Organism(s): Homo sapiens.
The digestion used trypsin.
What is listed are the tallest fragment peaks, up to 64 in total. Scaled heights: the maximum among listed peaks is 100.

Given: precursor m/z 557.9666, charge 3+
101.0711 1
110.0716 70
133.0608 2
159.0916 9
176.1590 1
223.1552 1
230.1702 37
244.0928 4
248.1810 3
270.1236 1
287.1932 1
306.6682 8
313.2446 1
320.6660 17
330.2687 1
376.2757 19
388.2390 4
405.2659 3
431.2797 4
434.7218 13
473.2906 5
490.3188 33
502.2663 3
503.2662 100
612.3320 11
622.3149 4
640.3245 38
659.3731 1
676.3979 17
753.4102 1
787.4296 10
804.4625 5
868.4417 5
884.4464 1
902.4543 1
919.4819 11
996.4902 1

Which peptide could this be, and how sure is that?
[TMT6plex]-GTDHIDQWNK[TMT6plex]
Reliability: firm, 99%
Lower-ranked matches: none

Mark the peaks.
ion	m/z
Q immonium	101.0711
H immonium	110.0716
W immonium	159.0916
tag ion	230.1702
int(DQ)	244.0928
b1	287.1932
b4++	320.6660
y1	376.2757
b2	388.2390
b6++	434.7218
y2-NH3	473.2906
y2	490.3188
b3	503.2662
a4	612.3320
b4-H2O	622.3149
b4	640.3245
y3-NH3	659.3731
y3	676.3979
b5	753.4102
y4-NH3	787.4296
y4	804.4625
b6	868.4417
y5-NH3	902.4543
y5	919.4819
b7	996.4902

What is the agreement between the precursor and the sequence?
The deviation from the calculated m/z of 557.9667 is -0.1 ppm.

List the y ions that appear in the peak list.
y1, y2, y3, y4 and y5.

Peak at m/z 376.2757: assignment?
The ion y1 gives the peak at m/z 376.2757; it corresponds to the last residue (K), charge 1+.

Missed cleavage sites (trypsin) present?
No.